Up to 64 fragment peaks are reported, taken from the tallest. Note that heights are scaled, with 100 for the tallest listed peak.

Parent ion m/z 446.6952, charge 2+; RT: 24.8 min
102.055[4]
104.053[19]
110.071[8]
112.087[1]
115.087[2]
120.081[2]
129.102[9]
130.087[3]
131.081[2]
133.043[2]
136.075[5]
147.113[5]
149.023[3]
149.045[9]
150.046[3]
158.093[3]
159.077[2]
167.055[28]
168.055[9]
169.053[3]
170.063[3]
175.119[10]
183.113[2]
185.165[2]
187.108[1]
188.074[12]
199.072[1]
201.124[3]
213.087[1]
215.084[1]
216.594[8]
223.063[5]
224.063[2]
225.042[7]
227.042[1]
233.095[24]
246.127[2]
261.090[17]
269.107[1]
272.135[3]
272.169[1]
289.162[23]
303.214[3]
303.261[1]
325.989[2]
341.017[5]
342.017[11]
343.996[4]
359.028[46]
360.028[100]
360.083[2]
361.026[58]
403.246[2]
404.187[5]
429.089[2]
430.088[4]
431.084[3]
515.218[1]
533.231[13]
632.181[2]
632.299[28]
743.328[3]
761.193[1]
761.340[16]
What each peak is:
mz,ion
102.055,immonium E
104.053,immonium M
112.087,immonium R-NH3
158.093,y(1)-NH3
175.119,y(1)
233.095,a(2)
261.090,b(2)
272.135,y(2)-NH3
289.162,y(2)
404.187,y(3)
515.218,y(4)-H2O
533.231,y(4)
632.299,y(5)
743.328,y(6)-H2O
761.340,y(6)
Possible peptides:
#1 MEVEDNR: secure
PTMs: none | Monoisotopic mass: 891.3756 Da | Intensity explained: 30% | Bonds covered: 6 of 6 | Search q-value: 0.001 | From protein: Aquaporin-4 (AQP4, P55087) | Organism: Homo sapiens | Residues whose order the peaks leave open: none

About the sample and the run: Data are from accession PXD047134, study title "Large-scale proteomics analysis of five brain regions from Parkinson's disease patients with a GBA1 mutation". The sample is from Homo sapiens. Sample details: material: brain tissue; clinical group: control. Cleavage enzyme: trypsin. The instrument was Q Exactive HF, and the fragmentation method was HCD.